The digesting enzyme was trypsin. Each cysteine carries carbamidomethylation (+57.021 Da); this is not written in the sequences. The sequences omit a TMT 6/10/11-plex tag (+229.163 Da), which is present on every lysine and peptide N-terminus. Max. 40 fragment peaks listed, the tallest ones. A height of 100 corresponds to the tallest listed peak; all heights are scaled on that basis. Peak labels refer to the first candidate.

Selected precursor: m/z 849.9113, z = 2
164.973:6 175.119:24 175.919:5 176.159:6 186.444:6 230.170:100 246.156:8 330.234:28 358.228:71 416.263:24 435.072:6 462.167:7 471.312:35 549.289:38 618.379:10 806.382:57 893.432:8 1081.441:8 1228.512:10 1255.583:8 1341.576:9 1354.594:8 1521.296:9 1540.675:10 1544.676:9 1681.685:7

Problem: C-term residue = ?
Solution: Arginine (R)

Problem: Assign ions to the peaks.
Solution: 175.119 (y(1)+); 246.156 (y(2)+); 416.263 (y(4)+); 806.382 (y(7)+); 1081.441 (y(9)+); 1228.512 (y(10)+); 1341.576 (y(11)+); 358.228 (b(1)+); 471.312 (b(2)+); 618.379 (b(3)+); 893.432 (b(5)+); 1354.594 (b(9)+); 330.234 (a(1)+); 462.167 (internal TCEA); 230.170 (intact tag)

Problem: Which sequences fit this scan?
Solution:
  QIFCDTCEAVAR - very strong

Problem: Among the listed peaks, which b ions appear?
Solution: b1, b2, b3, b5 and b9.

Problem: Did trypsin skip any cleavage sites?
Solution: No, none.

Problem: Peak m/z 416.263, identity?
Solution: Peak at m/z 416.263, assigned y(4)+: the last 4 residues (AVAR), charge 1+.